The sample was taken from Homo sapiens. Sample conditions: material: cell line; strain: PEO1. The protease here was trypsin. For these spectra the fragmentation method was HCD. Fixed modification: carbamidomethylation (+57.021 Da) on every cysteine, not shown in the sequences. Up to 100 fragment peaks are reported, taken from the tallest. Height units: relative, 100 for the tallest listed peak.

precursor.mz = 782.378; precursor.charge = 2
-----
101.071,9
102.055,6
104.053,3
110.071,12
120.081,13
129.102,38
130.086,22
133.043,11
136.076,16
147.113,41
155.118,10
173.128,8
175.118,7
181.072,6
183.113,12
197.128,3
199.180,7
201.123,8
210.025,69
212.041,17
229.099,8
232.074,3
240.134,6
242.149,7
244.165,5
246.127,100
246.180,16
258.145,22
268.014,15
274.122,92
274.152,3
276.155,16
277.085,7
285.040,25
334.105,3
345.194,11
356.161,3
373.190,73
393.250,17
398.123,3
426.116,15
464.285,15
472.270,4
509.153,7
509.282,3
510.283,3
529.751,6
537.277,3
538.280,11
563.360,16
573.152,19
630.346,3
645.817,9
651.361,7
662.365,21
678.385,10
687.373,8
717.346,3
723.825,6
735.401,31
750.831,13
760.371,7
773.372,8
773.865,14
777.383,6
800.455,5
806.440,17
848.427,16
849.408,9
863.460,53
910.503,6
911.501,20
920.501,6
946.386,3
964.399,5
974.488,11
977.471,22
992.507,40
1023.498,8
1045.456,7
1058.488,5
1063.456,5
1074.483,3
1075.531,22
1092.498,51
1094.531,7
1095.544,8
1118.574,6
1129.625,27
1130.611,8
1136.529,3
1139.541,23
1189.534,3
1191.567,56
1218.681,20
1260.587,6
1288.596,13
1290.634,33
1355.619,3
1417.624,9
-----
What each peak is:
m/z 102.06: Imm-E
m/z 104.05: Imm-M
m/z 129.10: y1-H2O
m/z 130.09: y1-NH3
m/z 133.04: a1
m/z 147.11: y1
m/z 246.13: a2
m/z 258.15: y2-H2O
m/z 274.12: b2
m/z 276.16: y2
m/z 345.19: a3
m/z 373.19: b3
m/z 529.75: b9 2+
m/z 645.82: y11 2+
m/z 662.37: y5
m/z 760.37: y6-NH3
m/z 773.37: p-H2O 2+
m/z 773.87: p-NH3 2+
m/z 848.43: y7
m/z 977.47: y8
m/z 1058.49: b9
m/z 1074.48: y9-H2O
m/z 1092.50: y9
m/z 1189.53: b10
m/z 1191.57: y10
m/z 1288.60: b11
m/z 1290.63: y11
Interpretation: CLVVDEADRMVEK
Match confidence: 99%
Mods: only the fixed ones
Share of listed intensity explained: 46%
Bond coverage: 10 of 12
Species: Homo sapiens